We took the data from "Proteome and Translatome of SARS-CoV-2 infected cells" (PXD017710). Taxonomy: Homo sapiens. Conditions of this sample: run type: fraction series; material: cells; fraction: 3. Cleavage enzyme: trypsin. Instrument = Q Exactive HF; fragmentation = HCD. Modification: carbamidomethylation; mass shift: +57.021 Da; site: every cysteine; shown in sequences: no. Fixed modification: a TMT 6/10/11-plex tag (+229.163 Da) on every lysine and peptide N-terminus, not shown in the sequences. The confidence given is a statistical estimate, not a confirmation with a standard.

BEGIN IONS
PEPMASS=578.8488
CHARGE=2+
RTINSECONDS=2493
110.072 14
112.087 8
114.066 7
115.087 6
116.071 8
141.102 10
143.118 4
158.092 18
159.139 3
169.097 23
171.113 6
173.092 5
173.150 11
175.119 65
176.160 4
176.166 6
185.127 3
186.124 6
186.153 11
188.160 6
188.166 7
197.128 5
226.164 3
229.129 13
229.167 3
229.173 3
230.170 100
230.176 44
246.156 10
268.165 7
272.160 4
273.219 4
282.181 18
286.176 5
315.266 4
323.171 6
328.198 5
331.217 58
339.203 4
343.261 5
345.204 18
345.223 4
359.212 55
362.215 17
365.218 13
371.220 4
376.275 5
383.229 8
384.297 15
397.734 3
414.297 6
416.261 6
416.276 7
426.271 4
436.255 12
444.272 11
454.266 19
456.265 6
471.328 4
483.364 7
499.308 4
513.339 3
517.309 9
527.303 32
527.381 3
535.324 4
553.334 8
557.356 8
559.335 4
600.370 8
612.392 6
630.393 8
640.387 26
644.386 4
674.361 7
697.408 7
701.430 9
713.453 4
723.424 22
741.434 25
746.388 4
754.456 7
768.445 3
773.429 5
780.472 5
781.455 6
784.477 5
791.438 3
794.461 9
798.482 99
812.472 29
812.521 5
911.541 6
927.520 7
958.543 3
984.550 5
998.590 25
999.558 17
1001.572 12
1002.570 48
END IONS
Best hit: EPALTAVAR, 0.99
Modified residues: only the fixed ones; Molecular formula: C48[13C]4H90N13[15N]O15; Precursor mass error: +1.4 ppm; Backbone bonds with an ion: 8 of 8; From protein: Isoform 2 of Interferon regulatory factor 2-binding protein 2 (IRF2BP2, Q7Z5L9-2); Protein positions: 328-336; Taxon: Homo sapiens; Order taken from the database: none
Assigned peaks: 230.170 cleaved tag; 798.482 y8; 175.119 y1; 331.217 a1; 359.212 b1; 527.303 b3; 812.472 b6; 640.387 b4; 741.434 b5; 169.097 PA internal; 723.424 b5-H2O; 454.266 PALTA internal; 158.092 y1-NH3; 282.181 PAL internal; 229.129 y2-NH3; 141.102 PA-CO internal; 246.156 y2; 794.461 b6-H2O; 517.309 y5; 701.430 y7; 383.229 PALT internal; 553.334 PALTAV internal; 112.087 imm(R-NH3); 630.393 y6; 268.165 ALT-H2O internal; 612.392 a4; 911.541 b7; 781.455 y8-NH3; 416.261 y4; 456.265 b2; 171.113 AV internal; 784.477 a6; 328.198 y3-NH3; 173.092 TA internal; 780.472 y8-H2O; 286.176 ALT internal; 499.308 a3; 345.223 y3; 272.160 TAV internal; 143.118 AV-CO internal; 185.127 AL internal